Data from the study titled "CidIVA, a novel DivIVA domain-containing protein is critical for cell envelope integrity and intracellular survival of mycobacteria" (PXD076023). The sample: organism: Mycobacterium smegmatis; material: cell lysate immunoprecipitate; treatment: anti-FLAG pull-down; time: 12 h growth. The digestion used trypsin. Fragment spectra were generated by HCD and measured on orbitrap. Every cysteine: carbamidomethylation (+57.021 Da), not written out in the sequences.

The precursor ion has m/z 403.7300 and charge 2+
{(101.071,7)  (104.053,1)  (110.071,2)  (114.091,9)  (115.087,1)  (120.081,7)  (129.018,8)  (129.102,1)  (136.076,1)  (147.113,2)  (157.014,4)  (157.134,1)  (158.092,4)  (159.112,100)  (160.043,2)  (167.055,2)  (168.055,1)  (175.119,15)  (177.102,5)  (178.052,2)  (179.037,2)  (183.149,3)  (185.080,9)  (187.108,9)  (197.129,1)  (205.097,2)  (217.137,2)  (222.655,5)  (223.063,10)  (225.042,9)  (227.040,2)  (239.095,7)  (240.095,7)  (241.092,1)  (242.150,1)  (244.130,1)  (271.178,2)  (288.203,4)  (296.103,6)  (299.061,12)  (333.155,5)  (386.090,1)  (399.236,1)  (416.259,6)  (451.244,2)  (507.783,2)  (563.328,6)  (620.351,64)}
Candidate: SVGFQLR
Estimated probability: 0.99
Molecular formula: C36H59N11O10 | Precursor mass error: +1.0 ppm | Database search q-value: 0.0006 | Neutral mass: 805.445 Da
Fragment ions:
{(101.071,7)(Imm-Q)  (104.053,1)(?)  (110.071,2)(?)  (114.091,9)(?)  (115.087,1)(?)  (120.081,7)(Imm-F)  (129.018,8)(?)  (129.102,1)(?)  (136.076,1)(?)  (147.113,2)(?)  (157.014,4)(?)  (157.134,1)(?)  (158.092,4)(y1-NH3+)  (159.112,100)(a2+)  (160.043,2)(?)  (167.055,2)(?)  (168.055,1)(?)  (175.119,15)(y1+)  (177.102,5)(int(GF-CO))  (178.052,2)(?)  (179.037,2)(?)  (183.149,3)(?)  (185.080,9)(?)  (187.108,9)(b2+)  (197.129,1)(?)  (205.097,2)(int(GF))  (217.137,2)(?)  (222.655,5)(?)  (223.063,10)(?)  (225.042,9)(?)  (227.040,2)(?)  (239.095,7)(?)  (240.095,7)(?)  (241.092,1)(?)  (242.150,1)(int(QL))  (244.130,1)(b3+)  (271.178,2)(y2-NH3+)  (288.203,4)(y2+)  (296.103,6)(?)  (299.061,12)(?)  (333.155,5)(int(GFQ))  (386.090,1)(?)  (399.236,1)(y3-NH3+)  (416.259,6)(y3+)  (451.244,2)(?)  (507.783,2)(?)  (563.328,6)(y4+)  (620.351,64)(y5+)}